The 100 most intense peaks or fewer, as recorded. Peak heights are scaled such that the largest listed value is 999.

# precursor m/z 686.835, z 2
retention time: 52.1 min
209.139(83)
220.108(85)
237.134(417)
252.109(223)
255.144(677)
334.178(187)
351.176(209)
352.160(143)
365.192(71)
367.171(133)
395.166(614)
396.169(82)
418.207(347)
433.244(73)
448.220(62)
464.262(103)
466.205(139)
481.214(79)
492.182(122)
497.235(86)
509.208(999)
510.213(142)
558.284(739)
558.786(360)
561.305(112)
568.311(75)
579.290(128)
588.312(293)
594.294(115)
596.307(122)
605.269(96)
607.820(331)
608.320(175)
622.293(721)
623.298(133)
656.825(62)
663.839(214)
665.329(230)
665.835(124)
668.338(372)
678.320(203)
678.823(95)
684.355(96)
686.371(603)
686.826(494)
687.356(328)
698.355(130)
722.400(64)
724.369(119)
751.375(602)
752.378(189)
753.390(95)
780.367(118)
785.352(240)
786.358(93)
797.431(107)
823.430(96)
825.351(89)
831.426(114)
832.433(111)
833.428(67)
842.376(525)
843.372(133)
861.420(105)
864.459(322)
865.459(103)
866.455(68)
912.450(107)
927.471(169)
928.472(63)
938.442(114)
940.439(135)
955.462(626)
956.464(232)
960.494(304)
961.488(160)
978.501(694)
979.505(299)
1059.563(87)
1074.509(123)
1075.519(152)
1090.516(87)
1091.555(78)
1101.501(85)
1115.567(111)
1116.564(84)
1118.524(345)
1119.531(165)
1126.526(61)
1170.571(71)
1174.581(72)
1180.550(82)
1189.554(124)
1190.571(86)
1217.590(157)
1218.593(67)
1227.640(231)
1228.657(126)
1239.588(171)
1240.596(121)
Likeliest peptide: [+43.0058]-DVHNIYGLYVH [99%]
Formula: C63H89N17O18 | Neutral mass: 1371.655 Da | Order not fixed by the main ion series: none
Fragment annotation:
ion	m/z
y2	255.14
y3	418.21
y5	588.31
y6	751.38
y7	864.46
y8	978.50
y9	1115.57
y9 2+	558.28
y10 2+	607.82
b3	395.17
b4	509.21
b5	622.29
b6	785.35
b7	842.38
b8	955.46
b9	1118.52
b10	1217.59
y2-H2O	237.13
b4-NH3	492.18
b5-NH3	605.27
b7-NH3	825.35
b8-NH3	938.44
b9-NH3	1101.50
a3	367.17
a4	481.21
a5	594.29
a8	927.47
precursor-NH3 2+	678.32
int. HN	252.11
int. IYG	334.18
int. VHN	351.18
int. HNI	365.19
int. GLYV	433.24
int. NIYG	448.22
int. VHNI	464.26
int. YGLY	497.24
b3 iso1	396.17
b4 iso1	510.21
y9 2+ iso1	558.79
y10 2+ iso1	608.32
b5 iso1	623.30
precursor-NH3 2+ iso1	678.82
y6 iso1	752.38
b6 iso1	786.36
b7 iso1	843.37
y7 iso1	865.46
y7 iso2	866.46
a8 iso1	928.47
b8 iso1	956.46
y8 iso1	979.51
y9 iso1	1116.56
b9 iso1	1119.53
b10 iso1	1218.59

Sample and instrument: Sample species: Homo sapiens. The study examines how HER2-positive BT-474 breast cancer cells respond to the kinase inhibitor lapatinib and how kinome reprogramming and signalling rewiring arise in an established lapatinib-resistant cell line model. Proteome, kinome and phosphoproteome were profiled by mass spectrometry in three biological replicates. Sample details: strain: BT-474; material: cultured breast cancer cells; extract: full proteome, hydrophilic strong anion exchange fractionation; fraction: 24. Fragmented by HCD.